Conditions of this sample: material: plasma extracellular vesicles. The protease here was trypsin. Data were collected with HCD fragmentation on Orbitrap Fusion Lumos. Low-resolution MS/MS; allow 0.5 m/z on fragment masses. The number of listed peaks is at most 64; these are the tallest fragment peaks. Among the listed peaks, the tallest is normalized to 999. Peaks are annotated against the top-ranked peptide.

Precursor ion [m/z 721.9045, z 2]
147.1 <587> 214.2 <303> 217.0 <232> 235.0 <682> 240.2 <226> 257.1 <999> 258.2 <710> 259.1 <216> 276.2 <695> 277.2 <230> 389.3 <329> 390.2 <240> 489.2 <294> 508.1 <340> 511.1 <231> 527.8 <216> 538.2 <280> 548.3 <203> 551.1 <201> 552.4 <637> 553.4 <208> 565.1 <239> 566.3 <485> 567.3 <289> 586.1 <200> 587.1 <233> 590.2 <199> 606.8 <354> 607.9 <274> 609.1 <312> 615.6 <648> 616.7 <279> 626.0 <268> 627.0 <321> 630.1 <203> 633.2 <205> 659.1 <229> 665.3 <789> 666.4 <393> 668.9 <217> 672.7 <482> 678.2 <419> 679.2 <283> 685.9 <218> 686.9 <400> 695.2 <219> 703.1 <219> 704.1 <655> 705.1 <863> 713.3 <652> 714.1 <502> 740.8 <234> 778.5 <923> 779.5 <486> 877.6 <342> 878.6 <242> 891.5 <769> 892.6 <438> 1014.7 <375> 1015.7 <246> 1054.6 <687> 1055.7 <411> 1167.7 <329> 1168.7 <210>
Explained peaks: y(1) +K at 147.1, y(2) +E at 276.2, y(3) +I at 389.3, y(4) +Y at 552.4, y(6) +LI at 778.5, y(7) +V at 877.6, y(8) +H at 1014.7, y(8)²⁺ at 508.1, y(9)²⁺ +N at 565.1, y(10)²⁺ +T at 615.6, y(11)²⁺ +N at 672.7, b(2) +VN at 214.2, b(5) +TNH at 566.3, b(8) +VLI at 891.5, b(9) +Y at 1054.6, b(9)²⁺ at 527.8, b(10) +I at 1167.7, b(5)-H2O at 548.3, a(5) at 538.2, b(6) or y(5) at 665.3, parent-H2O²⁺ at 713.3, y(4) iso1 at 553.4, y(6) iso1 at 779.5, y(7) iso1 at 878.6, b(8) iso1 at 892.6, y(8) iso1 at 1015.7, b(9) iso1 at 1055.7, b(10) iso1 at 1168.7
Top hit: VNTNHVLIYIEK - near certain, 99%
Precursor mass error: +1.1 ppm
Intensity explained: 51%
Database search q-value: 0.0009
Termini: one end was not made by the enzyme
Residues the ladder does not order: none